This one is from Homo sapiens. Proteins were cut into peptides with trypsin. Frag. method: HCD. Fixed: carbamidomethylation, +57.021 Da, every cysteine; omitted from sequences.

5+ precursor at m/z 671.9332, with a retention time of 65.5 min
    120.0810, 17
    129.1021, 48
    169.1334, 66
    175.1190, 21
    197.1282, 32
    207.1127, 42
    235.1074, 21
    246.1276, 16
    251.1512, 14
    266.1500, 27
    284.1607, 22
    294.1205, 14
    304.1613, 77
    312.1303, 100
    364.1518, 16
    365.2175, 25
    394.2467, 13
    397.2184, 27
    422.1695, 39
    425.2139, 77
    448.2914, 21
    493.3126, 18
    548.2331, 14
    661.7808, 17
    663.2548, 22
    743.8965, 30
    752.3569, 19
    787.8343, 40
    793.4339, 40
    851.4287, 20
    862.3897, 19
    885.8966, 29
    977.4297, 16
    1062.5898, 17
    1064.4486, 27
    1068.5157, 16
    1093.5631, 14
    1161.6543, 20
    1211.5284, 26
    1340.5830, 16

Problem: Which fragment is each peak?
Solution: {"b3": 312.1303, "b4": 425.2139, "y2": 304.1613, "int VP-CO": 169.1334, "int SF-CO": 207.1127, "y13++": 787.8343, "b15++": 793.4339, "int VP": 197.1282, "b14++": 743.8965, "y15++": 885.8966, "a4": 397.2184, "y9": 1064.4486, "int PPA": 266.1500, "y10": 1211.5284, "int PPAV": 365.2175, "int PVS": 284.1607, "y5": 663.2548, "int SF": 235.1074, "y1": 175.1190, "b8": 851.4287, "b7": 752.3569, "y7": 862.3897, "y11-H2O++": 661.7808, "imm(F)": 120.0810, "int SFE": 364.1518, "b10": 1093.5631, "b3-H2O": 294.1205, "y4": 548.2331, "int HL": 251.1512, "int KPPA": 394.2467}

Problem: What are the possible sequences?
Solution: SSHLPTEVIEKPPAVPVSFEFSDAKDEN[Deamidated]ER
Chance of being right: 99%